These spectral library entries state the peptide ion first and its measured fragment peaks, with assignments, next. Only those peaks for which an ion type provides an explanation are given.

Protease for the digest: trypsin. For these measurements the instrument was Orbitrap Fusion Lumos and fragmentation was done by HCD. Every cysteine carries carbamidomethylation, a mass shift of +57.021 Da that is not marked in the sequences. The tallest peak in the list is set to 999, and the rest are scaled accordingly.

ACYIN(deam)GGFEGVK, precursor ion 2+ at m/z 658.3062
120.08 ... 72 (imm F)
129.10 ... 78 (y1-H2O)
136.08 ... 404 (imm Y)
147.11 ... 105 (y1)
204.08 ... 145 (a2)
232.08 ... 700 (b2)
303.21 ... 121 (y3)
324.10 ... 55 (internal CY)
343.16 ... 42 (internal IN(deam)GG)
395.14 ... 237 (b3)
432.25 ... 76 (y4)
636.34 ... 64 (y6)
693.37 ... 219 (y7)
790.38 ... 49 (y8-H2O)
791.37 ... 75 (y8-NH3)
808.39 ... 999 (y8)
921.47 ... 460 (y9)
1084.54 ... 408 (y10)
Estimated confidence: 99%

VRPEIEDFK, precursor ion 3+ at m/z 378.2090
120.08 ... 334 (imm F)
129.10 ... 887 (y1-H2O)
130.09 ... 270 (y1-NH3)
147.11 ... 404 (y1)
199.11 ... 132 (internal PE-CO)
227.07 ... 62 (internal ED-H2O)
227.10 ... 142 (internal PE)
239.15 ... 759 (b2-NH3)
245.08 ... 106 (internal ED)
254.16 ... 147 (internal RP)
256.18 ... 327 (b2)
276.17 ... 78 (y2-H2O)
294.18 ... 645 (y2)
353.23 ... 68 (b3)
409.21 ... 110 (y3)
454.28 ... 388 (a4)
482.28 ... 999 (b4)
520.24 ... 204 (y4-H2O)
538.26 ... 153 (y4)
567.37 ... 72 (a5)
595.37 ... 65 (b5)
Estimated confidence: 99%

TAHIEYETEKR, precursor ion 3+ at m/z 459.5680
102.06 ... 204 (imm E)
110.07 ... 457 (imm H)
136.08 ... 757 (imm Y)
145.10 ... 528 (a2)
175.12 ... 660 (y1)
209.10 ... 257 (internal AH)
223.16 ... 401 (internal HI-CO)
231.10 ... 216 (internal ET)
251.15 ... 454 (internal HI)
267.16 ... 357 (y4(2+))
303.22 ... 638 (y2)
310.15 ... 575 (b3)
402.21 ... 755 (y9(3+))
432.26 ... 434 (y3)
468.73 ... 274 (y7-H2O(2+))
533.31 ... 999 (y4)
543.26 ... 212 (internal HIEY)
552.28 ... 420 (b5)
662.35 ... 335 (y5)
715.35 ... 350 (b6)
825.41 ... 628 (y6)
954.46 ... 675 (y7)
1067.53 ... 234 (y8)
Estimated confidence: 99%

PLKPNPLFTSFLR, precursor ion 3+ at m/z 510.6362
120.08 ... 147 (imm F)
175.12 ... 120 (y1)
183.15 ... 322 (a2)
211.15 ... 153 (b2)
212.11 ... 123 (internal PN)
261.16 ... 50 (internal LF)
315.69 ... 156 (b6-NH3(2+))
324.20 ... 150 (b6(2+))
339.24 ... 47 (b3)
372.23 ... 50 (b7-NH3(2+))
380.74 ... 67 (b7(2+))
435.27 ... 99 (y3)
490.78 ... 51 (y8(2+))
522.30 ... 116 (y4)
533.31 ... 150 (b5-NH3)
550.34 ... 149 (b5)
623.36 ... 416 (y5)
752.42 ... 99 (y6-H2O)
770.43 ... 999 (y6)
866.47 ... 76 (y7-NH3)
883.52 ... 75 (y7)
980.58 ... 91 (y8)
Estimated confidence: 99%

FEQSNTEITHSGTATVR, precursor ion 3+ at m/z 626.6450
120.08 ... 919 (imm F)
175.12 ... 188 (y1)
249.12 ... 999 (a2)
277.12 ... 337 (b2)
414.72 ... 310 (y8(2+))
465.25 ... 290 (y9(2+))
586.31 ... 216 (y11(2+))
636.84 ... 269 (y12(2+))
691.38 ... 734 (y7)
737.37 ... 517 (y14(2+))
792.39 ... 497 (y15-H2O(2+))
801.41 ... 173 (y15(2+))
828.44 ... 618 (y8)
929.50 ... 693 (y9)
1042.57 ... 241 (y10)
1171.61 ... 240 (y11)
1386.71 ... 177 (y13)
Estimated confidence: 99%